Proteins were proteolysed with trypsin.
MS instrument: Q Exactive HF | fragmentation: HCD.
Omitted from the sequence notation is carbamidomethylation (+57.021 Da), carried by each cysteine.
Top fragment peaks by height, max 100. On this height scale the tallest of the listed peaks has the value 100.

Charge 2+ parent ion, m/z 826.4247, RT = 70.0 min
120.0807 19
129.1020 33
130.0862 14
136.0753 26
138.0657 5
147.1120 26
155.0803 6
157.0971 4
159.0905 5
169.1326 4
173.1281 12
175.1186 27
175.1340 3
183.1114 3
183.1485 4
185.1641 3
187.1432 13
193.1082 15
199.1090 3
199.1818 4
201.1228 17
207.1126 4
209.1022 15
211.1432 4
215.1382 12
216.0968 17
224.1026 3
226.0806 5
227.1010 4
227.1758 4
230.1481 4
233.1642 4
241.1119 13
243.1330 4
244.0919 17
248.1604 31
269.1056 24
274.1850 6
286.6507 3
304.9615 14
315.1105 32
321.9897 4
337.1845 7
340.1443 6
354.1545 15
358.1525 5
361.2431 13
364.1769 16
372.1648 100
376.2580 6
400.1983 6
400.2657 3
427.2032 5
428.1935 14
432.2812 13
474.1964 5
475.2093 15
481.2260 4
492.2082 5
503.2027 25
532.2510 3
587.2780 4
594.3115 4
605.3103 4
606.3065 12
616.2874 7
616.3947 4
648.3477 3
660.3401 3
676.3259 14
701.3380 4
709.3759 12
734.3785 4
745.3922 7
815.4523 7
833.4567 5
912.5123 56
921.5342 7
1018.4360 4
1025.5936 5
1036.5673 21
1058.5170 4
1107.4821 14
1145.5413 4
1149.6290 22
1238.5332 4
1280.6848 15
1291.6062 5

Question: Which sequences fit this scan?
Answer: {"YAHMIN[Deamidated]GFTALALTK": 0.99}

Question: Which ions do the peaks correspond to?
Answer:
| m/z | ion |
|---|---|
| 372.1648 | b3 |
| 129.1020 | y1-H2O |
| 248.1604 | y2 |
| 136.0753 | immonium Y |
| 147.1120 | y1 |
| 503.2027 | b4 |
| 269.1056 | internal-HM |
| 1036.5673 | y10 |
| 120.0807 | immonium F |
| 475.2093 | a4 |
| 354.1545 | b3-H2O |
| 209.1022 | internal-AH |
| 1280.6848 | y12 |
| 1107.4821 | b10 |
| 130.0862 | y1-NH3 |
| 432.2812 | y4 |
| 187.1432 | internal-LT-CO |
| 361.2431 | y3 |
| 241.1119 | internal-HM-CO |
| 709.3759 | y13++ |
| 215.1382 | internal-LT |
| 616.2874 | b5 |
| 921.5342 | y9 |
| 340.1443 | internal-AHM |
| 1291.6062 | b12 |
| 616.3947 | y6 |
| 207.1126 | a2 |
| 230.1481 | y2-H2O |
| 1018.4360 | b9-H2O |

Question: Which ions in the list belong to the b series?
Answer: b3, b4, b5, b10 and b12.